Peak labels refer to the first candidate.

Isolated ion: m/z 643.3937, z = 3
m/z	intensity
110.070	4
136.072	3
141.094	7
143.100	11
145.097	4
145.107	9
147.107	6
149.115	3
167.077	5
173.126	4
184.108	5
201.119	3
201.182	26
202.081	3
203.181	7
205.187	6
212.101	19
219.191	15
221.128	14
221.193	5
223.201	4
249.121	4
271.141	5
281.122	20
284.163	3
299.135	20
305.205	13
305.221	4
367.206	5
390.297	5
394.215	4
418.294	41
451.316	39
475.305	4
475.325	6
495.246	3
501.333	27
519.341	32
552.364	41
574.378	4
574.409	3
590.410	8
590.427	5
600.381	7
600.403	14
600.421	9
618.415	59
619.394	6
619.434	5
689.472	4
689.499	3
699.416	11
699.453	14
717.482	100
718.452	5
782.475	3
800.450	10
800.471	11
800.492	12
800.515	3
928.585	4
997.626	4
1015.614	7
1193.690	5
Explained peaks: 717.48 b4; 618.42 b3; 418.29 b1; 552.36 y2; 451.32 y1; 519.34 b2; 501.33 b2-18; 299.14 internal-PNS; 281.12 internal-PNS-18; 212.10 internal-PN; 600.40 b3-18; 800.49 y4; 590.41 a3; 1015.61 b7; 184.11 internal-PN-28; 390.30 a1; 1193.69 y8-18; 928.59 b6; 782.48 y4-18; 202.08 internal-NS
Proposed peptides:
  (itraq8)-ITVVPNSLTFTK(itraq8), probability 0.99
PTMs: an iTRAQ 8-plex tag on the N-terminus and an iTRAQ 8-plex tag on K12
Chemical formula: C75[13C]14H150N20[15N]2O24
Precursor error: -0.6 ppm
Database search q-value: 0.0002
Measured neutral mass: 1927.159 Da
Residues the ladder does not order: P5-N6, T9-F10

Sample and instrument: Biological source: Arachis hypogaea. Sample conditions: run type: fraction series; material: shell; extract: high-pH reversed-phase peptide fraction; itraq channels: mixed treatment conditions. Protease: trypsin. The instrument in this experiment was TripleTOF 5600.